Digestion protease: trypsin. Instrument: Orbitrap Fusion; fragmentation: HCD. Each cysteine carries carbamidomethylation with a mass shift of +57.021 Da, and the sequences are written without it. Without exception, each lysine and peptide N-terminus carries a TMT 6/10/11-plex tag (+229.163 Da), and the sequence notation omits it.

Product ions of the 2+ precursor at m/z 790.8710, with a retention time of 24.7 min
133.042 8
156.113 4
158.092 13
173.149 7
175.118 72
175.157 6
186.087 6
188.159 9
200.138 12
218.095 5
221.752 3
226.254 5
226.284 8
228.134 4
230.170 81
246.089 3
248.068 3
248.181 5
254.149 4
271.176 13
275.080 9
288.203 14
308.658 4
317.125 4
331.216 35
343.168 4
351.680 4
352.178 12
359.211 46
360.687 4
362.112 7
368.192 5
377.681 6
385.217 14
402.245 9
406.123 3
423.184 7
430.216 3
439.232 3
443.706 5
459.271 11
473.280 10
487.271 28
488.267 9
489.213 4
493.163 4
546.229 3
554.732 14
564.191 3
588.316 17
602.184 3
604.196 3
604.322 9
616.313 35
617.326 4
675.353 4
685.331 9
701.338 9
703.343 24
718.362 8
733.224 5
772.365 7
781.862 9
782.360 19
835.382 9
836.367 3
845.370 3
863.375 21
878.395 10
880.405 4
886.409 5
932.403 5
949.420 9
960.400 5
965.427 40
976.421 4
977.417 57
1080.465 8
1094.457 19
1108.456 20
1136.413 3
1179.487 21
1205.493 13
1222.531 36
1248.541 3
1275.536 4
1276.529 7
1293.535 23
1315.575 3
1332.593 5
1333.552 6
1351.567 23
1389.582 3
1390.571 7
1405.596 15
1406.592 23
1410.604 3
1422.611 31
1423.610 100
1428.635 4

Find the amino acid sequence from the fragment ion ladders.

The precursor sits at m/z 790.8710 with charge 2+, so the neutral mass is 1579.727 Da.

From the C-terminus, the y series, with water plus one proton (19.018) as its origin:
y1 175.118: +156.100 = R
y2 288.203: +113.085 = L/I
y3 402.245: +114.042 = N
y4 473.280: +71.035 = A
y5 604.322: +131.042 = M
y6 718.362: +114.040 = N
y7 878.395: +160.033 = C(+57.02)
y8 965.427: +87.032 = S
y10 1222.531: +257.104 = a gap that may be A + W, or E + Q (this step gives no order)
MH+ minus the last y ion: 358.20 = E with the terminal +229.16

b series (read from the N-terminus; start 1.007, a proton):
b1 359.211: +358.204 = E with the terminal +229.16
b2 487.271: +128.060 = Q
b3 616.313: +129.042 = E
b4 703.343: +87.030 = S
b5 863.375: +160.032 = C(+57.02)
b6 977.417: +114.042 = N
b7 1108.456: +131.039 = M
b8 1179.487: +71.031 = A
b9 1293.535: +114.048 = N
Taking water and the last b ion from MH+ leaves 269.19 = a gap that may be L/I + R (this step gives no order)

Answer: the peptide is EQESCNMANIR, with calculated mass 1579.729 Da. Note that the steps do not separate L from I.

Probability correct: 99%
Peak labels:
175.118 → y1
288.203 → y2
402.245 → y3
473.280 → y4
604.322 → y5
718.362 → y6
878.395 → y7
965.427 → y8
1222.531 → y10
359.211 → b1
487.271 → b2
616.313 → b3
703.343 → b4
863.375 → b5
977.417 → b6
1108.456 → b7
1179.487 → b8
1293.535 → b9
158.092 → y1-NH3
271.176 → y2-NH3
385.217 → y3-NH3
701.338 → y6-NH3
1205.493 → y10-NH3
685.331 → b4-H2O
845.370 → b5-H2O
1275.536 → b9-H2O
1389.582 → b10-NH3
331.216 → a1
459.271 → a2
588.316 → a3
675.353 → a4
835.382 → a5
949.420 → a6
1080.465 → a7
781.862 → p-H2O(2+)
782.360 → p-NH3(2+)
186.087 → internal-AN
200.138 → internal-NI-CO
218.095 → internal-NM-CO
228.134 → internal-NI
246.089 → internal-NM
248.068 → internal-SC
275.080 → internal-CN
317.125 → internal-NMA
362.112 → internal-SCN
406.123 → internal-CNM
133.042 → imm. C(cam)
230.170 → whole tag
1276.529 → b9-H2O 13C